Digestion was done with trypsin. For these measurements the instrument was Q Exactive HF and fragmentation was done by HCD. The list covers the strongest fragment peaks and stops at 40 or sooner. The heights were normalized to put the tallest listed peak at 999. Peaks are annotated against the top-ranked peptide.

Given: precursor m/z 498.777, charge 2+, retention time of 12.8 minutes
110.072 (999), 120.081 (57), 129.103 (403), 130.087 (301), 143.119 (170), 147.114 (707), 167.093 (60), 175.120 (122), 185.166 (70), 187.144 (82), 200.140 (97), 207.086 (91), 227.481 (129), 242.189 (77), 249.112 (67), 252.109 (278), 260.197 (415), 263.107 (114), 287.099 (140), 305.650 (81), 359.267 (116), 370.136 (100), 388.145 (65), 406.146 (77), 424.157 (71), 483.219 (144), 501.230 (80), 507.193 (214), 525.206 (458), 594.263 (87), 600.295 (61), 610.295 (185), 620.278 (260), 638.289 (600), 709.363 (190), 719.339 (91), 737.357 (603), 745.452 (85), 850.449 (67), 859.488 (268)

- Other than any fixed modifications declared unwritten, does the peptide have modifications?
  Yes - carbamidomethylation on D3.

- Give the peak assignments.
  imm H 110.072, y1-H2O 129.103, y1-NH3 130.087, y1 147.114, y2-H2O 242.189, b2 252.109, y2 260.197, b4²⁺ 263.107, int. ND(cam) 287.099, y3 359.267, int. ND(cam)T-H2O 370.136, int. ND(cam)T 388.145, b3-H2O 406.146, b3 424.157, int. ND(cam)TI 501.230, b4-H2O 507.193, b4 525.206, a5 610.295, b5-H2O 620.278, b5 638.289, a6 709.363, b6 737.357, y6 745.452, b7 850.449, y7 859.488

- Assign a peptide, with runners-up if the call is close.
  HND(cam)TIVLK
Probability: 90%
Also possible: none found

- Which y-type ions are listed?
  y1, y2, y3, y6 and y7.

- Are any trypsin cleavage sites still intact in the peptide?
  Zero missed sites.